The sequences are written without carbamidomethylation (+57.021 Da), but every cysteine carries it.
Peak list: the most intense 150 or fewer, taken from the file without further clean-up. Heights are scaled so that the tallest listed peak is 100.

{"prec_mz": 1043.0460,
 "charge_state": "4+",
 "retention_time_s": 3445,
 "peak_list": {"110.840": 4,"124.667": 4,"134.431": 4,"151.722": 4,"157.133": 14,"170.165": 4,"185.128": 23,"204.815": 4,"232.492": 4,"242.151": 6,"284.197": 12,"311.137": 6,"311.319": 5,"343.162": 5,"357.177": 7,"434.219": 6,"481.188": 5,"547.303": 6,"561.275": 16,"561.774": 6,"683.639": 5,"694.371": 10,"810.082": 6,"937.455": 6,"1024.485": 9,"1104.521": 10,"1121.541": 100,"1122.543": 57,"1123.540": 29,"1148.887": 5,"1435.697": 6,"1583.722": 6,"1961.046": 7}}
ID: ALVEQVDQLLTDYEIKDGHVILQLNSIPSNEFLCVR
Confidence: fairly high
Molecular formula: C185H298N48O59S
Theoretical neutral mass: 4168.1514 Da
Precursor error: +0.8 ppm
Explained intensity: 82%
Cleavages seen: 9 of 35
Observed mass: 4168.155 Da
Peak labels: 1121.541 = y9, 1122.543 = y9 isotope, 1123.540 = y9 2nd isotope, 185.128 = b2, 561.275 = y9^2+, 157.133 = a2, 284.197 = b3, 1104.521 = y9-NH3, 694.371 = y5, 1024.485 = y8, 357.177 = int. VEQ, 1435.697 = y12, 937.455 = y7, 547.303 = y4, 561.774 = y9^2+ isotope, 434.219 = y3, 242.151 = int. QL, 343.162 = int. QVD

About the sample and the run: Protease used: trypsin. Measured on Q Exactive.